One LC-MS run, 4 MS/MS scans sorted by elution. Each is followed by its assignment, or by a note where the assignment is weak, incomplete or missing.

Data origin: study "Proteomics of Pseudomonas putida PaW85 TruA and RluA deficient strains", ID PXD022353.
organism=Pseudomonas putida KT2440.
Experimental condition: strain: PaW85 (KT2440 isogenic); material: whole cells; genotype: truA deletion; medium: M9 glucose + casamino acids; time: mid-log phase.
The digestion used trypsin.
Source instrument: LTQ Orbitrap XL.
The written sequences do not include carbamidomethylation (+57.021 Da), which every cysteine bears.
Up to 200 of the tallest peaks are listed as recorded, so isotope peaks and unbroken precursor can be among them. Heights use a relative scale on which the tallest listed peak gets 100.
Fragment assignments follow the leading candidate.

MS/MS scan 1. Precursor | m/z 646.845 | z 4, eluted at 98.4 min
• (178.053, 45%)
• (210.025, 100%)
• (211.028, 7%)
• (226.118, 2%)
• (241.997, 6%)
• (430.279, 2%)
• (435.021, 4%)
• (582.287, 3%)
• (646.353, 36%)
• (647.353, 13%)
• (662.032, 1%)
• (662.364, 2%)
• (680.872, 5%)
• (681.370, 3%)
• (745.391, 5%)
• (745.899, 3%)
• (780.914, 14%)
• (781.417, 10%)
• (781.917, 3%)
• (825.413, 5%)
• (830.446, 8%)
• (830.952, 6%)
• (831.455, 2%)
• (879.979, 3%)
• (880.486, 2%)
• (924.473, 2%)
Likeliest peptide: no peptide assigned

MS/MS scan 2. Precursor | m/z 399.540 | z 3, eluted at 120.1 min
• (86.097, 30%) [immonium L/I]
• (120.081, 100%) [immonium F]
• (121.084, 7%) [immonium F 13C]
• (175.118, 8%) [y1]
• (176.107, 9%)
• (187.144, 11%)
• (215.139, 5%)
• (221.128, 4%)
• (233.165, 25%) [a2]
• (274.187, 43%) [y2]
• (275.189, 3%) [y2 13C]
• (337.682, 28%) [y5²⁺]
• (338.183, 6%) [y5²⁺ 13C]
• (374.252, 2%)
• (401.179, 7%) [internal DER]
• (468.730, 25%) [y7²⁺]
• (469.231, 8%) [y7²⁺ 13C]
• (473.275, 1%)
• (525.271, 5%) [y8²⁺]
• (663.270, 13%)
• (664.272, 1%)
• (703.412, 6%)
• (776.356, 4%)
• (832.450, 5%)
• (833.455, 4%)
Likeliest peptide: FIFDERDVR - weak / FLFDERDVR - weak
Leucine and isoleucine cannot be told apart here.

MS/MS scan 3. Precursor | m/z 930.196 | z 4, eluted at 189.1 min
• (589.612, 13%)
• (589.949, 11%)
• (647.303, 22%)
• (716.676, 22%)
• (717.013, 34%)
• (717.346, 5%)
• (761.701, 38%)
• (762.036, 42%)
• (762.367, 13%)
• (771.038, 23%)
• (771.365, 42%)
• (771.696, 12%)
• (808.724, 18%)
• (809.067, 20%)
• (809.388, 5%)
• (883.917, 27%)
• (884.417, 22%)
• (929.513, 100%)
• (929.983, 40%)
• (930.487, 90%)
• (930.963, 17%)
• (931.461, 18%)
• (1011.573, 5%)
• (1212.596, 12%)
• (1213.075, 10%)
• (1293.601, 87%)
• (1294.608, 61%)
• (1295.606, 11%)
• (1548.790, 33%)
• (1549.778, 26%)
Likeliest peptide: unknown

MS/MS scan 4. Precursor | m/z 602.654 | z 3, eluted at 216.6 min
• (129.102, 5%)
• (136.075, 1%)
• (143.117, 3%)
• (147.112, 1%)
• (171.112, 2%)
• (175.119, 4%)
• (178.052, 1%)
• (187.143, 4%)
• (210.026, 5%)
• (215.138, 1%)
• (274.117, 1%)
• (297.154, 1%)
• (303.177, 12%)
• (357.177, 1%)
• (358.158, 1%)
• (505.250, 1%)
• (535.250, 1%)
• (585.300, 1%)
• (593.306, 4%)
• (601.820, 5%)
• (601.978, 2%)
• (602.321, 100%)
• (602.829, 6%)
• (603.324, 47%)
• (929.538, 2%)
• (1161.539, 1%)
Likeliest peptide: no peptide assigned